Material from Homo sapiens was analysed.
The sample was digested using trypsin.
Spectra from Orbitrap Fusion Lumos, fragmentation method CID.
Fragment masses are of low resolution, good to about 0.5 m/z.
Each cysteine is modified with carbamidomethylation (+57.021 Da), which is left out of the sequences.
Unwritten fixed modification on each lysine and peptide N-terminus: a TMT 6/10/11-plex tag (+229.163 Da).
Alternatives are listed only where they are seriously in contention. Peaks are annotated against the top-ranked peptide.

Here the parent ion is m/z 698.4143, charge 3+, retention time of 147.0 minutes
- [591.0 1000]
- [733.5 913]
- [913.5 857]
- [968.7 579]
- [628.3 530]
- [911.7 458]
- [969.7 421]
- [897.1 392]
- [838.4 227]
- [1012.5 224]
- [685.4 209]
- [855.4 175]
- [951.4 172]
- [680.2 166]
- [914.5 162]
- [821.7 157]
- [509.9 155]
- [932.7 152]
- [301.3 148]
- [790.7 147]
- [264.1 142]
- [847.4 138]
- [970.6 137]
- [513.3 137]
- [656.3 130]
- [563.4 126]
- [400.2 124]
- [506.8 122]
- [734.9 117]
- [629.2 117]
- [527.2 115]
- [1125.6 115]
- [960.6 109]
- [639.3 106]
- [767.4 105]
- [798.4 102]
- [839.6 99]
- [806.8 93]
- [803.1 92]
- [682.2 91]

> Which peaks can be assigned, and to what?
591.0 is y10^2 | 733.5 is y13^2 | 913.5 is b7 | 628.3 is b4 | 911.7 is b15^2 | 897.1 is y16^2 | 838.4 is y7-NH3 or y15-H2O^2 | 1012.5 is b8 | 685.4 is b5 | 855.4 is y7 | 914.5 is b7 M+1 | 301.3 is b1 | 264.1 is y4^2 | 847.4 is y15^2 | 513.3 is b3 | 656.3 is y5 | 563.4 is b9^2 | 400.2 is b2 | 506.8 is b8^2 | 629.2 is b4 M+1 | 527.2 is y4 | 1125.6 is b9 | 639.3 is y5-NH3 or y11-H2O^2 | 767.4 is y6-NH3 | 798.4 is b6

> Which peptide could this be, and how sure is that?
{"AVLDGLDVLLAQEVRPR": 0.99}

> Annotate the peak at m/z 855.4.
m/z 855.4, ion y7, the last 7 residues (AQEVRPR), charge 1+.

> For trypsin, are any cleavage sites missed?
Missed sites: 0.

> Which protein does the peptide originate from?
Melanoma antigen preferentially expressed in tumors (PRAME, P78395), residues 99 to 115.

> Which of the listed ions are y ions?
y4, y5, y7, y10, y13, y15 and y16.